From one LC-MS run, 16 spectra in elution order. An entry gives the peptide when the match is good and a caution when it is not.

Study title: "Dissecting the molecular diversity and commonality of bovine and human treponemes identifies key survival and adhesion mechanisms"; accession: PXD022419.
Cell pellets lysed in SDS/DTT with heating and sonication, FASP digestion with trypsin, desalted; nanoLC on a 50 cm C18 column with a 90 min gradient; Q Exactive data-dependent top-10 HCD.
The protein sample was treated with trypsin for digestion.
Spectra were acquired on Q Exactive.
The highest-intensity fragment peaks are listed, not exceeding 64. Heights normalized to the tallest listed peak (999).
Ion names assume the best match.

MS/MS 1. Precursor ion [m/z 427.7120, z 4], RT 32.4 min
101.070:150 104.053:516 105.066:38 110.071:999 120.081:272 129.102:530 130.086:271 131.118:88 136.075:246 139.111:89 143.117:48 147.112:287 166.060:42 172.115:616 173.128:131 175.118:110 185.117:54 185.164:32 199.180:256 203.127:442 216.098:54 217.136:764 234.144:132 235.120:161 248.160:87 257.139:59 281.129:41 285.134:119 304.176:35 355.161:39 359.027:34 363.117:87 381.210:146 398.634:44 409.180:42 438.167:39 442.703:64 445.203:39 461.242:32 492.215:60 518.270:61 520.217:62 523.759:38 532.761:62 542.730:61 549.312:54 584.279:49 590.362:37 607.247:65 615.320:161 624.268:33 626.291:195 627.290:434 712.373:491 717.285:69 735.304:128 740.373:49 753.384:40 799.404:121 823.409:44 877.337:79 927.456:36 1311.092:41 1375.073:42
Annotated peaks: imm Q = 101.070, imm M = 104.053, imm H = 110.071, imm F = 120.081, y1-H2O+ = 129.102, y1-NH3+ = 130.086, y1+ = 147.112, int. SQ = 216.098, a2+ = 217.136, y2+ = 234.144, int. PH = 235.120, int. HF-CO = 257.139, int. HF = 285.134, y3+ = 381.210, int. N(deam)GVH = 409.180, y4+ = 518.270, y9-H2O++ = 523.759, y9++ = 532.761, y5+ = 615.320, b6-H2O+ = 626.291, y6+ = 712.373, y7-NH3+ = 823.409, y8+ = 927.456
First choice: MIQN(deam)GVHSQPPHFSK (confidence 85%)
Calculated monoisotopic mass: 1706.8199 Da; Neutral mass: 1706.819 Da; Order not fixed by the main ion series: M1-V6, S8-Q9

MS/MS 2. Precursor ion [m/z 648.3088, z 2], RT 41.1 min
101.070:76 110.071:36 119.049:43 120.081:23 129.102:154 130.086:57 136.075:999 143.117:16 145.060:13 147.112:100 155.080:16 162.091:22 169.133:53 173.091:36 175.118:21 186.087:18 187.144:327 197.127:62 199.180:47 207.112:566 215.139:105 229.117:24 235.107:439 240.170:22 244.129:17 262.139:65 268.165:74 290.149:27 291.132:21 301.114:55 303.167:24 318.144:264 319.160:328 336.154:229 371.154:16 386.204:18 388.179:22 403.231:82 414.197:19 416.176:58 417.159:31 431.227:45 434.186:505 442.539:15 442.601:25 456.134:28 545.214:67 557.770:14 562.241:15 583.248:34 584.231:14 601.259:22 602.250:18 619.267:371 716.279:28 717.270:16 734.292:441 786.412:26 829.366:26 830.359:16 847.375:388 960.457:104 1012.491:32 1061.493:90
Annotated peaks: imm Q = 101.070, y1-H2O+ = 129.102, y1-NH3+ = 130.086, imm Y = 136.075, y1+ = 147.112, int. AT-H2O = 155.080, int. AT = 173.091, int. GQ = 186.087, int. TL-CO = 187.144, int. TL-H2O = 197.127, a2+ = 207.112, int. TL = 215.139, int. ID = 229.117, b2+ = 235.107, y2-H2O+ = 244.129, y2+ = 262.139, int. DGQ = 301.114, b3-H2O+ = 318.144, y3+ = 319.160, b3+ = 336.154, int. IDGQ = 414.197, y4-H2O+ = 416.176, y4-NH3+ = 417.159, b4-H2O+ = 431.227, y4+ = 434.186, y5-NH3+ = 545.214, y11-H2O++ = 557.770, y5+ = 562.241, y6-H2O+ = 601.259, y6+ = 619.267, y7-H2O+ = 716.279, y7-NH3+ = 717.270, y7+ = 734.292, y8-H2O+ = 829.366, y8+ = 847.375, y9+ = 960.457
First choice: YATLIDGQN(deam)GDK (confidence 99%)
Calculated monoisotopic mass: 1294.6041 Da; Neutral mass: 1294.603 Da; Order not fixed by the main ion series: Y1-A2

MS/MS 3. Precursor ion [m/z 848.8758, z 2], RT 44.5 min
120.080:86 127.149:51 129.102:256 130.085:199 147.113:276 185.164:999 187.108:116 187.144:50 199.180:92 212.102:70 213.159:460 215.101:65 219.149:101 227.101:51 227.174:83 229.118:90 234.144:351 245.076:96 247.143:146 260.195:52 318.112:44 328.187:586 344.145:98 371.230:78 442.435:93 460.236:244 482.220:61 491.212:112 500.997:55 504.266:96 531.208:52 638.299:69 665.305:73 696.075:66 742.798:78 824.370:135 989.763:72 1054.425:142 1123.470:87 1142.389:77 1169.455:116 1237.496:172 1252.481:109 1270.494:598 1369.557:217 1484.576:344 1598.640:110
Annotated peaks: y1-H2O+ = 129.102, y1-NH3+ = 130.085, y1+ = 147.113, a2+ = 185.164, int. DV-CO = 187.108, int. NP = 212.102, b2+ = 213.159, int. DV = 215.101, int. PE = 227.101, int. LD = 229.118, y2+ = 234.144, b3+ = 328.187, y4+ = 460.236, y13++ = 742.798, y7+ = 824.370, y9+ = 1054.425, b10+ = 1123.470, y10+ = 1169.455, b11+ = 1237.496, y11-H2O+ = 1252.481, y11+ = 1270.494, y12+ = 1369.557, y13+ = 1484.576
First choice: VLDVTDDDVENPESK + a sodium ion in place of a proton (+21.982 Da) (site open) (confidence 90%)
Neutral mass: 1695.737 Da

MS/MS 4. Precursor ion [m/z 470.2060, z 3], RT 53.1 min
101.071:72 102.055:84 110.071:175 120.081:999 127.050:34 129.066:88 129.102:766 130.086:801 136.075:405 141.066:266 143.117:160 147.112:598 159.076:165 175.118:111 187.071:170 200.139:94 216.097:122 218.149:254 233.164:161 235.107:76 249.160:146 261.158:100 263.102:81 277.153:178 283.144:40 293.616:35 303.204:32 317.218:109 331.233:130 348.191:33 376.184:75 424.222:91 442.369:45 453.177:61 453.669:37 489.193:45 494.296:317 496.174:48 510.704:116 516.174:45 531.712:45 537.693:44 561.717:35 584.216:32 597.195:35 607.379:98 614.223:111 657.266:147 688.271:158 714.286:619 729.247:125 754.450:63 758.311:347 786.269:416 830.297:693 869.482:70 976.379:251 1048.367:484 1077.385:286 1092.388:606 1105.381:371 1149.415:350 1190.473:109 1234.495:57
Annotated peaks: no ion series assigned
First choice: unknown
Neutral mass: 1407.596 Da

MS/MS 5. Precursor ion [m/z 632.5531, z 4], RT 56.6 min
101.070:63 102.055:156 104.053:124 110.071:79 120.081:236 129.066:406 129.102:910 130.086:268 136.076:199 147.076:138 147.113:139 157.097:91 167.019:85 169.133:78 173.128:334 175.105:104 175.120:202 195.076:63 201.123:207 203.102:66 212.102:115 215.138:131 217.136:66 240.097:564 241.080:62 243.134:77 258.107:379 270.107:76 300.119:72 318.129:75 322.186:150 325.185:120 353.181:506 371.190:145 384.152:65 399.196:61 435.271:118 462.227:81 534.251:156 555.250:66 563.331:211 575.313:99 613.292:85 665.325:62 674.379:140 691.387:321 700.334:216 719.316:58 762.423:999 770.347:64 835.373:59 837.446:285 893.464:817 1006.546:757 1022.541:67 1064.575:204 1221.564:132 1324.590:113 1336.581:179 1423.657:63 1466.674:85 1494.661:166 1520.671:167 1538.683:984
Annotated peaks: imm M = 104.053, y1-H2O+ = 129.102, y1-NH3+ = 130.086, y1+ = 147.113, a2+ = 175.105, b2+ = 203.102, b3-H2O+ = 300.119, b3+ = 318.129, y5+ = 534.251, y17+++ = 613.292, b13+ = 1324.590, b14+ = 1423.657, b15-H2O+ = 1520.671, b15+ = 1538.683
First choice: TTDITGTVTLPEGVDMVKPGDNTK with a calcium ion in place of two protons (+37.947 Da); the site is not settled (confidence 40%)
Neutral mass: 2526.183 Da

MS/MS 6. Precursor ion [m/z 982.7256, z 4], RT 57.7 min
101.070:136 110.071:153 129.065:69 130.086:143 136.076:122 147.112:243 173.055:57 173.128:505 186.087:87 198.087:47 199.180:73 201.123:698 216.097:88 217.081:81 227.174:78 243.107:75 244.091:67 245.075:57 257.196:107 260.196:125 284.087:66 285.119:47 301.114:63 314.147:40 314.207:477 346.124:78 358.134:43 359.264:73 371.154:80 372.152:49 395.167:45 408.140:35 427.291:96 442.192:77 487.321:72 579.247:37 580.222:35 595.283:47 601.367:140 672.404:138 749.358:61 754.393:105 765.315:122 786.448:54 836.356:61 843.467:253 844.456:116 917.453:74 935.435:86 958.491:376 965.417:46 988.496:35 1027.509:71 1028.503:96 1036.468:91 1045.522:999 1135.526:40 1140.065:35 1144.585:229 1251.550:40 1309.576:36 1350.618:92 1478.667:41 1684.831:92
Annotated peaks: imm Q = 101.070, imm H = 110.071, int. AG = 129.065, y1-NH3+ = 130.086, imm Y = 136.076, y1+ = 147.112, int. DG = 173.055, a2+ = 173.128, int. GQ = 186.087, int. SQ-H2O = 198.087, int. LL-CO = 199.180, b2+ = 201.123, int. SQ = 216.097, int. TD = 217.081, int. LL = 227.174, int. NQ = 243.107, int. QD = 244.091, int. DE = 245.075, y2+ = 260.196, int. GQD = 301.114, int. ANQ = 314.147, b3+ = 314.207, int. TDE = 346.124, int. GQDG = 358.134, y3+ = 359.264, int. PSAD = 371.154, int. AGQD = 372.152, int. ADAH = 395.167, int. DEY = 408.140, b4+ = 427.291, int. PSADA = 442.192, y4+ = 487.321, y5+ = 601.367, y6+ = 672.404, b7-H2O+ = 754.393, y7+ = 786.448, y8+ = 843.467, b8-H2O+ = 917.453, y9+ = 958.491, b9-H2O+ = 988.496, y10-H2O+ = 1027.509, y10-NH3+ = 1028.503, y10+ = 1045.522, y23++ = 1140.065, y11+ = 1144.585, y17+ = 1684.831
First choice: TVLLTDEYAGQDGASQSLADAHPSADAVVSN(deam)GNANQVIK (confidence 85%)
Calculated monoisotopic mass: 3926.8770 Da; Neutral mass: 3926.873 Da; Order not fixed by the main ion series: T1-V2, T5-Q16, S17-H22, P23-V28

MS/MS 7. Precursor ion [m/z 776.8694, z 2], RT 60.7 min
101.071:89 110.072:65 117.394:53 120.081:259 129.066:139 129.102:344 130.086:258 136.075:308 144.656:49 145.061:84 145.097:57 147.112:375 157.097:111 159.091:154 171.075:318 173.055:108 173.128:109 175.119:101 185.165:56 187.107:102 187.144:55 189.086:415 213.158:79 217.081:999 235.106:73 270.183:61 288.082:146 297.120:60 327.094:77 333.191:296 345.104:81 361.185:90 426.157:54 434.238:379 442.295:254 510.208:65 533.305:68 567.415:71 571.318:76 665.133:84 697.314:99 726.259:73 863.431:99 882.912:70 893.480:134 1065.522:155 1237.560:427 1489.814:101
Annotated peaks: imm F = 120.081, y1-H2O+ = 129.102, y1-NH3+ = 130.086, int. GN(deam)-CO = 145.061, y1+ = 147.112, int. VG = 157.097, imm W = 159.091, int. GN(deam) = 173.055, a2+ = 189.086, b2+ = 217.081, int. N(deam)GD = 288.082, y2+ = 333.191, int. GN(deam)GD = 345.104, int. VNF = 361.185, y3+ = 434.238, y4+ = 533.305, y7+ = 893.480, y9+ = 1065.522
First choice: TDVGN(deam)GDVNFVTWK (confidence 90%)
Calculated monoisotopic mass: 1551.7205 Da; Neutral mass: 1551.724 Da; Order not fixed by the main ion series: T1-D2, V3-N5, G6-D7, V8-F10

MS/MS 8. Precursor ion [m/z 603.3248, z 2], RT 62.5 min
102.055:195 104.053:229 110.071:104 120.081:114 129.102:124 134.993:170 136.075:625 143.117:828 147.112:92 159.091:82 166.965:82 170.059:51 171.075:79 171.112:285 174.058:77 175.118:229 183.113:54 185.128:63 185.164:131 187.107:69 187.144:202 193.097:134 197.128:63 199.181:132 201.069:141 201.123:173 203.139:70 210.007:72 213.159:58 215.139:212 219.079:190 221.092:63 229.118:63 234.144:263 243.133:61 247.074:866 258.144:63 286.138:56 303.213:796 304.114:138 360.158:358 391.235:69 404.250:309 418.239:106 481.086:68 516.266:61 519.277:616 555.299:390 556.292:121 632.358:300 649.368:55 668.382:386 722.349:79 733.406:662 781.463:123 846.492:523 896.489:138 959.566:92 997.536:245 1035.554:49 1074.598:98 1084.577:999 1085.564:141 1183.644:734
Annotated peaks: imm M = 104.053, y1-H2O+ = 129.102, y1+ = 147.112, a2+ = 219.079, y2+ = 234.144, b2+ = 247.074, int. GIS = 258.144, int. LN(deam)G = 286.138, b3+ = 360.158, y4+ = 404.250, y5+ = 519.277, y6+ = 632.358, y7+ = 733.406, y8+ = 846.492, y9+ = 959.566, y10+ = 1074.598
First choice: MDILTLN(deam)GISK (confidence 99%)
Calculated monoisotopic mass: 1204.6373 Da; Neutral mass: 1204.635 Da; Order not fixed by the main ion series: G8-I9

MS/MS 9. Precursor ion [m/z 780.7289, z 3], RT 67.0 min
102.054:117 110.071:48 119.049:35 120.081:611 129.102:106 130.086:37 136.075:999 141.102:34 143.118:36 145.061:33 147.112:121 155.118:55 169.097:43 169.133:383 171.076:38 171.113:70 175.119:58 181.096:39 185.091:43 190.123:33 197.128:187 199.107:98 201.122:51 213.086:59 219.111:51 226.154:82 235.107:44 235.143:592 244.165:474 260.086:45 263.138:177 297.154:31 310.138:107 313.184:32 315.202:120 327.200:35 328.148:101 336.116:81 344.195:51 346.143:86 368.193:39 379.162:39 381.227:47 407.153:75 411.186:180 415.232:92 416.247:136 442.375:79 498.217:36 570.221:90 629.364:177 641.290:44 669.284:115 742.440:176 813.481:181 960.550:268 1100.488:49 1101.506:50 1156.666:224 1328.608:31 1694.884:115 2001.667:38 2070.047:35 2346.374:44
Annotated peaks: imm E = 102.054, imm F = 120.081, y1-H2O+ = 129.102, y1-NH3+ = 130.086, imm Y = 136.075, int. AP-CO = 141.102, y1+ = 147.112, int. AP = 169.097, int. PV-CO = 169.133, int. PT-CO = 171.113, int. PT-H2O = 181.096, int. SP = 185.091, int. PV = 197.128, int. PT = 199.107, int. VT = 201.122, int. FA = 219.111, y2-H2O+ = 226.154, int. YA = 235.107, a2+ = 235.143, y2+ = 244.165, b2+ = 263.138, int. PTE-H2O = 310.138, y3+ = 315.202, int. LNV = 327.200, int. PTE = 328.148, int. N(deam)GY = 336.116, int. PVF = 344.195, int. N(deam)GYA = 407.153, int. PVFA = 415.232, y4+ = 416.247, y6+ = 629.364, a6+ = 641.290, b6+ = 669.284, y7+ = 742.440, y8+ = 813.481, y9+ = 960.550, y11+ = 1156.666
First choice: YVN(deam)GYAPTETSPVFALNVTAPK (confidence 90%)
Calculated monoisotopic mass: 2339.1685 Da; Neutral mass: 2339.165 Da; Order not fixed by the main ion series: Y1-V2, N3-A6, P7-S11, P12-V13, N17-V18

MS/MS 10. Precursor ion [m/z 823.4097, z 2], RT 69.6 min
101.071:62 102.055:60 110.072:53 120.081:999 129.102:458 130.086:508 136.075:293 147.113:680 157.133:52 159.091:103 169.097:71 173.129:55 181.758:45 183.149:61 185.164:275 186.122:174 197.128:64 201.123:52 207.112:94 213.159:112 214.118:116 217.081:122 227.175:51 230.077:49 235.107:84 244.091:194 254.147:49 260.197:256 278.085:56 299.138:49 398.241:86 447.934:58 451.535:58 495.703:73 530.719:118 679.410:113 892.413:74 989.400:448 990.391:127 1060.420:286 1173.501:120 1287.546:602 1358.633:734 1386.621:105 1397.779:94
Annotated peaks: imm Q = 101.071, imm F = 120.081, y1-H2O+ = 129.102, y1-NH3+ = 130.086, y1+ = 147.113, int. VI-CO = 185.164, int. NV-CO = 186.122, a2+ = 207.112, int. VI = 213.159, int. NV = 214.118, b2+ = 235.107, y2+ = 260.197, int. AINV = 398.241, b8+ = 989.400, b9+ = 1060.420, b10+ = 1173.501, b11+ = 1287.546, a12+ = 1358.633, b12+ = 1386.621
First choice: FSDQQFVDAINVIK with a sodium ion in place of a proton (+21.982 Da) (unlocalised) (confidence 90%)
Neutral mass: 1644.805 Da

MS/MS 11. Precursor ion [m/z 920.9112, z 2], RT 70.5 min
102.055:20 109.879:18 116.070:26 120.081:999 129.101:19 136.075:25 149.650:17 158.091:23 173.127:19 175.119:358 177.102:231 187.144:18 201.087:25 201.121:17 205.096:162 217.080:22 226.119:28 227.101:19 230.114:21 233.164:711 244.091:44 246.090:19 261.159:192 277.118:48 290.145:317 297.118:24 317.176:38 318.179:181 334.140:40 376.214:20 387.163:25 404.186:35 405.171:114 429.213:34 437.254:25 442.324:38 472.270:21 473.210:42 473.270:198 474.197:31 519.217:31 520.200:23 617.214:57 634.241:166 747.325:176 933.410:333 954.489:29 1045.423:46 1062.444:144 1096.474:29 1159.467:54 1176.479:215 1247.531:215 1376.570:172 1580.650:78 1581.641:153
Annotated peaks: imm E = 102.055, imm F = 120.081, y1-NH3+ = 158.091, y1+ = 175.119, int. GF-CO = 177.102, int. EA = 201.087, int. GF = 205.096, a2+ = 233.164, int. NE = 244.091, b2+ = 261.159, int. FE = 277.118, y2+ = 290.145, b3+ = 318.179, int. GFE = 334.140, y3-H2O+ = 387.163, y3+ = 405.171, int. EWL = 429.213, y4+ = 520.200, y5-NH3+ = 617.214, y5+ = 634.241, y6+ = 747.325, y7+ = 933.410, y8-NH3+ = 1045.423, y8+ = 1062.444, y9-NH3+ = 1159.467, y9+ = 1176.479, y10+ = 1247.531, y11+ = 1376.570, y13+ = 1580.650
First choice: FIGFEANEWLNDN(deam)DR (confidence 95%)
Calculated monoisotopic mass: 1839.8064 Da; Neutral mass: 1839.808 Da; Order not fixed by the main ion series: F1-I2

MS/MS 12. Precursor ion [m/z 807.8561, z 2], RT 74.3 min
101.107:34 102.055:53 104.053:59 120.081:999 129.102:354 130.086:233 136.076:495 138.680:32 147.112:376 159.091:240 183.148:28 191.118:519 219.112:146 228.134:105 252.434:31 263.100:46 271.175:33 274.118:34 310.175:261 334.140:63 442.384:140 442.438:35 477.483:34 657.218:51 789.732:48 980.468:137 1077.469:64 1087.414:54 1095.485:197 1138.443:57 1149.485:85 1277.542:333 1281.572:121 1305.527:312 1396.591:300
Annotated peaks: imm K = 101.107, imm F = 120.081, y1-H2O+ = 129.102, y1-NH3+ = 130.086, imm Y = 136.076, y1+ = 147.112, imm W = 159.091, a2+ = 191.118, b2+ = 219.112, int. FD = 263.100, y2+ = 310.175, b3+ = 334.140, y8+ = 980.468, y9+ = 1095.485, a11+ = 1277.542, y10+ = 1281.572, b11+ = 1305.527, y11+ = 1396.591
First choice: AFDWDTVFTAEYK with a sodium ion in place of a proton (+21.982 Da) (unlocalised) (confidence 90%)
Neutral mass: 1613.698 Da

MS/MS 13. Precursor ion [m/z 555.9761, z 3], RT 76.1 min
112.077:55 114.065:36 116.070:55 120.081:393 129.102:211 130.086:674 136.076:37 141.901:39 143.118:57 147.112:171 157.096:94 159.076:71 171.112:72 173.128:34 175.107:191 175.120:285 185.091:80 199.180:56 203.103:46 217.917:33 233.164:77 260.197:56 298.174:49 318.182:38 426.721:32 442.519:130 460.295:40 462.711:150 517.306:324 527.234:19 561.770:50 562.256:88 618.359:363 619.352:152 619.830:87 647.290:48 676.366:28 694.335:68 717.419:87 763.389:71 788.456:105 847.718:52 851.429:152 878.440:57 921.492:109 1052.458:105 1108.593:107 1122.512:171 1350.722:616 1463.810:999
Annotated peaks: int. AV-CO = 143.118, int. TG = 159.076, int. AV = 171.112, a2+ = 175.107, y1+ = 175.120, b2-H2O+ = 185.091, b2+ = 203.103, b3-H2O+ = 298.174, y4+ = 460.295, y5+ = 517.306, y6+ = 618.359, b6+ = 694.335, y7+ = 717.419, y8+ = 788.456, b8+ = 878.440, y13+ = 1350.722, y14+ = 1463.810
First choice: TTLIENLAAVTGTIAR, carrying a sodium ion in place of a proton (+21.982 Da) at an undetermined site (confidence 90%)
Neutral mass: 1664.906 Da

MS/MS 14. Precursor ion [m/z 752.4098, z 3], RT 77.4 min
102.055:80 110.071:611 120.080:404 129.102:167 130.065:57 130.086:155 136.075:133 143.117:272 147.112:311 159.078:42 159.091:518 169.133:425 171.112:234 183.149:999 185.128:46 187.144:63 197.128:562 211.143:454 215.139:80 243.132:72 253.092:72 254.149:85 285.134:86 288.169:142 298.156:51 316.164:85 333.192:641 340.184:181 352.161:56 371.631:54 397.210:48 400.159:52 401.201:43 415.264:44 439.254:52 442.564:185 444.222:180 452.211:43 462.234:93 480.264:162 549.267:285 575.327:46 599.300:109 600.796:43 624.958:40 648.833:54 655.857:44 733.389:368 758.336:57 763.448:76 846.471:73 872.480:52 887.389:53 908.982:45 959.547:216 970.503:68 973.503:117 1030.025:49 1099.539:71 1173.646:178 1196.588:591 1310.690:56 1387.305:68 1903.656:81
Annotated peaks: imm E = 102.055, imm H = 110.071, imm F = 120.080, y1-H2O+ = 129.102, y1-NH3+ = 130.086, int. LG-CO = 143.117, y1+ = 147.112, int. GT = 159.078, imm W = 159.091, a2+ = 169.133, int. LG = 171.112, int. PL-CO = 183.149, int. TI-CO = 187.144, b2+ = 197.128, int. PL = 211.143, int. TI = 215.139, int. LE = 243.132, int. HD = 253.092, int. FH = 285.134, y2-NH3+ = 316.164, y2+ = 333.192, int. PLE = 340.184, int. HDV = 352.161, int. PLEG = 397.210, int. FHD = 400.159, int. LEGT = 401.201, b4+ = 439.254, y3-H2O+ = 444.222, y3+ = 462.234, int. PLEGTT = 599.300, y11++ = 655.857, y6+ = 733.389, y7+ = 846.471, y8+ = 959.547, y10+ = 1173.646, b11+ = 1196.588
First choice: VPLEGTTVFHDVLLGTIEWK selected as M+1 (confidence 99%)
Calculated monoisotopic mass: 2253.2045 Da; Neutral mass: 2254.208 Da (M+1 peak); Order not fixed by the main ion series: V1-P2, L3-E4, G5-F9, G15-I17

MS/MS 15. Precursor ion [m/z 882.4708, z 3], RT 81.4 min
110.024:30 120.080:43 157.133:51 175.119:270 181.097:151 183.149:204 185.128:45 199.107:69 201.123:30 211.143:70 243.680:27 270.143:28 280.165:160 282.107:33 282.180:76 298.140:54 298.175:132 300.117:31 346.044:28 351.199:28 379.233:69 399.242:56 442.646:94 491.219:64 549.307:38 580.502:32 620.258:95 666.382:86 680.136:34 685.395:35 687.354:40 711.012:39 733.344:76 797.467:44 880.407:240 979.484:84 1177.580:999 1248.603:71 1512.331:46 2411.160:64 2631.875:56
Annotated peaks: imm F = 120.080, a2+ = 157.133, y1+ = 175.119, int. PT-H2O = 181.097, int. PI-CO = 183.149, b2+ = 185.128, int. PT = 199.107, int. IS = 201.123, int. PI = 211.143, int. TAP = 270.143, int. PIS-H2O = 280.165, b3+ = 282.180, int. PIS = 298.175, y4+ = 491.219, y5+ = 620.258, y6+ = 733.344, y7+ = 880.407, y8+ = 979.484, y10+ = 1177.580, y11+ = 1248.603
First choice: LAPISVTSVIVDTTAPTVFIENSDR (confidence 90%)
Calculated monoisotopic mass: 2644.3960 Da; Neutral mass: 2644.391 Da; Order not fixed by the main ion series: L1-A2, I4-T14, P16-T17, N22-D24

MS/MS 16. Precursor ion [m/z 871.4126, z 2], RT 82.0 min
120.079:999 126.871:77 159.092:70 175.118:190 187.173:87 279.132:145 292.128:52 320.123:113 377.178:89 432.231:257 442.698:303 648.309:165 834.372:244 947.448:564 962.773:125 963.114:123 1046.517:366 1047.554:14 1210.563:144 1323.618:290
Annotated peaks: imm F = 120.079, imm W = 159.092, y1+ = 175.118, a3+ = 292.128, b3+ = 320.123, int. VNY = 377.178, y3+ = 432.231, y5+ = 648.309, y7+ = 834.372, y8+ = 947.448, y9+ = 1046.517, y11+ = 1323.618
First choice: N(deam)GFVNYVIADTDAWR (confidence 90%)
Calculated monoisotopic mass: 1740.8107 Da; Neutral mass: 1740.811 Da; Order not fixed by the main ion series: N1-F3, N5-Y6, A9-D10, T11-D12, A13-W14